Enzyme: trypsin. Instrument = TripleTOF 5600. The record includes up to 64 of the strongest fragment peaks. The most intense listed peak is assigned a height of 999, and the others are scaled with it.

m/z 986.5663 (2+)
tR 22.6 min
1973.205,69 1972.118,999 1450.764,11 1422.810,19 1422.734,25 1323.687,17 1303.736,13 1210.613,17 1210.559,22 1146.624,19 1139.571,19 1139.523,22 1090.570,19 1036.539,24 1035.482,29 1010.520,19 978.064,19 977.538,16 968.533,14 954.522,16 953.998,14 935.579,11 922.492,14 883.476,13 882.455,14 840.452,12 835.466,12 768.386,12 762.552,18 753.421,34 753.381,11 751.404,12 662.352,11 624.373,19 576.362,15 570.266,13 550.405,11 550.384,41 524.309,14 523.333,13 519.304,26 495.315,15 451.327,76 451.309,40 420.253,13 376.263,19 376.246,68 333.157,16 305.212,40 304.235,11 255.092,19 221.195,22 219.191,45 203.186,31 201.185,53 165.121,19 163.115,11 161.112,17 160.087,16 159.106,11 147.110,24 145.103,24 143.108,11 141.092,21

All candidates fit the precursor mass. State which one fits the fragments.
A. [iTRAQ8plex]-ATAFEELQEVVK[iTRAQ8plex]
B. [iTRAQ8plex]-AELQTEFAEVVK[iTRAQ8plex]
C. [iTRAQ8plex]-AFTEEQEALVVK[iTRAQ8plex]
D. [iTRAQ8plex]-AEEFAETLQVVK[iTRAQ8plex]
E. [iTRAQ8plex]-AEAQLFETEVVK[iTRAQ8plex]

Option C. Matched ions (b and y): 5 for A, 5 for B, 12 for C, 5 for D and 5 for E.

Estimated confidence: 0.99
What each peak is: 451.327 y1 +K[iTRAQ8plex], 550.384 y2 +V, 762.552 y4 +LV, 376.246 b1 +[iTRAQ8plex]-A, 523.333 b2 +F, 624.373 b3 +T, 753.421 b4 +E, 882.455 b5 +E, 1010.520 b6 +Q, 1139.571 b7 +E, 1210.613 b8 +A, 1323.687 b9 +L, 1422.734 b10 +V, 495.315 a2, 978.064 p-17^2